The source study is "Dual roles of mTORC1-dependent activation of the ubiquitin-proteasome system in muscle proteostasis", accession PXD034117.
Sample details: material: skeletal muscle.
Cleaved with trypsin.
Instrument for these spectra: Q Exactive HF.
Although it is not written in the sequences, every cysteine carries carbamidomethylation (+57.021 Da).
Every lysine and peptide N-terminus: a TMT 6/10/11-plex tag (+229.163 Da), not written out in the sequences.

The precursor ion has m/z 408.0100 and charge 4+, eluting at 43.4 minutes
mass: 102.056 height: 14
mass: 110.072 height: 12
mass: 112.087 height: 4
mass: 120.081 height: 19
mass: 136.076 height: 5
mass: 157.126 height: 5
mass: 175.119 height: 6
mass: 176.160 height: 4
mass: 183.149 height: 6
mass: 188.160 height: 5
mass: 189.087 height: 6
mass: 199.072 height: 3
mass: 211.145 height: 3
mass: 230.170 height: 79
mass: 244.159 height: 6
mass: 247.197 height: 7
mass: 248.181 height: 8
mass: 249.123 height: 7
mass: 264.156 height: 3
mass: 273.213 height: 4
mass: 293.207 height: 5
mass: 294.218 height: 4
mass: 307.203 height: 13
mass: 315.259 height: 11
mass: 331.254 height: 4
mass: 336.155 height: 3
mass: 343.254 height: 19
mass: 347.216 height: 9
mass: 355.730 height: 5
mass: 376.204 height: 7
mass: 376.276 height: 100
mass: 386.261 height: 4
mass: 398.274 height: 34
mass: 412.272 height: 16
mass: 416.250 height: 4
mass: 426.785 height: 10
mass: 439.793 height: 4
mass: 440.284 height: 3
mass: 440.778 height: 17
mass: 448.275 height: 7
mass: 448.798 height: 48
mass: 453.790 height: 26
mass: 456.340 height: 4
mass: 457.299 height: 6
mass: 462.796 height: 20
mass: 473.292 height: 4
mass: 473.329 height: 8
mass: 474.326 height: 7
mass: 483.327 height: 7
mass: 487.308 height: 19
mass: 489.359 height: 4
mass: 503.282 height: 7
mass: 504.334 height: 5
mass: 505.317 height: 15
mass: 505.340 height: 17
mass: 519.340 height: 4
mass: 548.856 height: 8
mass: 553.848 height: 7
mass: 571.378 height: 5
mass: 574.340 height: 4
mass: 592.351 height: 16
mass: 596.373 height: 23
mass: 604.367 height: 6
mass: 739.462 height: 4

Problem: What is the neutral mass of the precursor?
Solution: 1628.011 Da, obtained as 4 × (m/z − 1.00728).

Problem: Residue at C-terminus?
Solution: K (lysine).

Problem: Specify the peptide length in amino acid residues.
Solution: Number of residues: 10.

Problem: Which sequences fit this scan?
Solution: {"LNRPLTLSEK": 0.99}

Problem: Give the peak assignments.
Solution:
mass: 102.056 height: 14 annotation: immonium E
mass: 110.072 height: 12 annotation: ?
mass: 112.087 height: 4 annotation: immonium R-NH3
mass: 120.081 height: 19 annotation: ?
mass: 136.076 height: 5 annotation: ?
mass: 157.126 height: 5 annotation: ?
mass: 175.119 height: 6 annotation: ?
mass: 176.160 height: 4 annotation: ?
mass: 183.149 height: 6 annotation: internal PL-CO
mass: 188.160 height: 5 annotation: ?
mass: 189.087 height: 6 annotation: ?
mass: 199.072 height: 3 annotation: ?
mass: 211.145 height: 3 annotation: internal PL
mass: 230.170 height: 79 annotation: cleaved tag
mass: 244.159 height: 6 annotation: y2-H2O^2
mass: 247.197 height: 7 annotation: ?
mass: 248.181 height: 8 annotation: ?
mass: 249.123 height: 7 annotation: ?
mass: 264.156 height: 3 annotation: ?
mass: 273.213 height: 4 annotation: ?
mass: 293.207 height: 5 annotation: ?
mass: 294.218 height: 4 annotation: ?
mass: 307.203 height: 13 annotation: b3^2
mass: 315.259 height: 11 annotation: a1
mass: 331.254 height: 4 annotation: ?
mass: 336.155 height: 3 annotation: ?
mass: 343.254 height: 19 annotation: b1
mass: 347.216 height: 9 annotation: b4-NH3^2
mass: 355.730 height: 5 annotation: b4^2
mass: 376.204 height: 7 annotation: ?
mass: 376.276 height: 100 annotation: y1
mass: 386.261 height: 4 annotation: ?
mass: 398.274 height: 34 annotation: ?
mass: 412.272 height: 16 annotation: b5^2
mass: 416.250 height: 4 annotation: ?
mass: 426.785 height: 10 annotation: ?
mass: 439.793 height: 4 annotation: ?
mass: 440.284 height: 3 annotation: ?
mass: 440.778 height: 17 annotation: ?
mass: 448.275 height: 7 annotation: ?
mass: 448.798 height: 48 annotation: ?
mass: 453.790 height: 26 annotation: b6-H2O^2
mass: 456.340 height: 4 annotation: ?
mass: 457.299 height: 6 annotation: b2
mass: 462.796 height: 20 annotation: b6^2
mass: 473.292 height: 4 annotation: ?
mass: 473.329 height: 8 annotation: ?
mass: 474.326 height: 7 annotation: ?
mass: 483.327 height: 7 annotation: ?
mass: 487.308 height: 19 annotation: y2-H2O
mass: 489.359 height: 4 annotation: ?
mass: 503.282 height: 7 annotation: ?
mass: 504.334 height: 5 annotation: ?
mass: 505.317 height: 15 annotation: y2
mass: 505.340 height: 17 annotation: ?
mass: 519.340 height: 4 annotation: b7^2
mass: 548.856 height: 8 annotation: ?
mass: 553.848 height: 7 annotation: b8-H2O^2
mass: 571.378 height: 5 annotation: ?
mass: 574.340 height: 4 annotation: y3-H2O
mass: 592.351 height: 16 annotation: y3
mass: 596.373 height: 23 annotation: b3-NH3
mass: 604.367 height: 6 annotation: ?
mass: 739.462 height: 4 annotation: ?

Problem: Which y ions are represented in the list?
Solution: y1, y2 and y3.